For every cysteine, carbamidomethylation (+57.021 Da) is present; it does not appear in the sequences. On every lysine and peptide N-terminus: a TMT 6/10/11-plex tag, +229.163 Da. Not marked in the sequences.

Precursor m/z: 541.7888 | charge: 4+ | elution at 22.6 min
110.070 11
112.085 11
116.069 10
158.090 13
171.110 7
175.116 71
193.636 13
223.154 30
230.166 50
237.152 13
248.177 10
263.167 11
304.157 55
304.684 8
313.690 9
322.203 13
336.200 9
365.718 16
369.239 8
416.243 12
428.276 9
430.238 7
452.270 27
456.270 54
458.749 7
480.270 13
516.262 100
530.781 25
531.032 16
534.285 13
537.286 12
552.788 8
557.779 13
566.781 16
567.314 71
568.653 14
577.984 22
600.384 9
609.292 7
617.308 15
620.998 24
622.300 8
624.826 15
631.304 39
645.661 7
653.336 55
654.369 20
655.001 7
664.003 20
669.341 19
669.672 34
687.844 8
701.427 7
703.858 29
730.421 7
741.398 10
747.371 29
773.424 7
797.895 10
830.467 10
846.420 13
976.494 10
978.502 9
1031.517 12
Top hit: RSPTSTGDTELKEER - 0.99
Precursor error: -12.7 ppm
Intensity explained: 69%
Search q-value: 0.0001
From protein: MAP/microtubule affinity-regulating kinase 4 (Mark4, Q8CIP4)
Protein's organism: Mus musculus
Stretches of unproven order: none
Assignments: 112.085 is R-17 immonium; 158.090 is y1-17; 175.116 is y1; 193.636 is b1^2; 230.166 is whole tag; 237.152 is b2^2; 304.157 is y2; 336.200 is b4^2; 430.238 is b6^2; 452.270 is y5^2; 456.270 is b2-17; 458.749 is b7^2; 516.262 is b8^2; 537.286 is parent-18^4; 557.779 is b9-18^2; 566.781 is b9^2; 567.314 is y7^2; 577.984 is b12^3; 600.384 is internal ELK; 620.998 is b13^3; 622.300 is b10-18^2; 624.826 is y8^2; 631.304 is b10^2; 653.336 is y9^2; 654.369 is b4-17; 687.844 is b11^2; 701.427 is internal TELK; 703.858 is y10^2; 741.398 is b5-17; 747.371 is y11^2; 773.424 is y4-17; 797.895 is y12^2; 846.420 is y13^2; 1031.517 is b8

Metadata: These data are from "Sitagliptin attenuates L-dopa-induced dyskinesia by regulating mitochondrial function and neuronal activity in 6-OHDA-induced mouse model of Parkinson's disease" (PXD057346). Source species: Mus musculus. Digestion protease: trypsin. Instrument and fragmentation method: Orbitrap Exploris 240, HCD.